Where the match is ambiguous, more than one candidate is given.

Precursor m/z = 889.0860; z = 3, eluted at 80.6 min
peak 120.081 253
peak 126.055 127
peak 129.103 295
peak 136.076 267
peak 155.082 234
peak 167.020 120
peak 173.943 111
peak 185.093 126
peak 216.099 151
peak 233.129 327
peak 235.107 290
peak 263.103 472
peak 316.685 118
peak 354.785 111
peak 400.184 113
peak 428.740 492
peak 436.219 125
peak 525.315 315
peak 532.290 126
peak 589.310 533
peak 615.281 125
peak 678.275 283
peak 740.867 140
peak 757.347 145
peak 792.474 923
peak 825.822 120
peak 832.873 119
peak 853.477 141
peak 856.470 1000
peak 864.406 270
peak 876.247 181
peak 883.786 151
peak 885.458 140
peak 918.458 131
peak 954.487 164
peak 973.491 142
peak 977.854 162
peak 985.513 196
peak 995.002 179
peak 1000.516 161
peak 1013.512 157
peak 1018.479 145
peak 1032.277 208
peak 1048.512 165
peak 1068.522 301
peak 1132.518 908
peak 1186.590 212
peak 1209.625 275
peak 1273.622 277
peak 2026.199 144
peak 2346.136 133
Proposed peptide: DFLQGRM[Oxidation]PGNPYSSNEPGIGPLM[Oxidation]R
Probability: 90%
Modified residues: oxidation on M7 and oxidation on M23
Molecular formula: C114H177N33O37S2
Calculated mass: 2664.2425 Da
Intensity explained: 62%
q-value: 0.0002
Observed mass: 2664.236 Da
Order taken from the database: D1-F2, L3-M7, P8-G9, P11-Y12, S14-N15, P17-I19, P21-R24
Ions assigned: 856.47 -> y8; 792.47 -> y8-CH4SO; 1132.52 -> b10; 589.31 -> y5; 428.74 -> y8++; 263.10 -> b2; 525.32 -> y5-CH4SO; 1068.52 -> b10-CH4SO; 235.11 -> a2; 678.28 -> int. PYSSNE; 1273.62 -> y12; 1209.63 -> y12-CH4SO; 864.41 -> b7; 136.08 -> immonium Y; 120.08 -> immonium F; 155.08 -> int. PG; 1186.59 -> y11; 985.51 -> y9; 1018.48 -> b9; 532.29 -> y4

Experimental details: Peptides were generated by digestion with Asp-N. Instrument and fragmentation method: Orbitrap Exploris 480, HCD.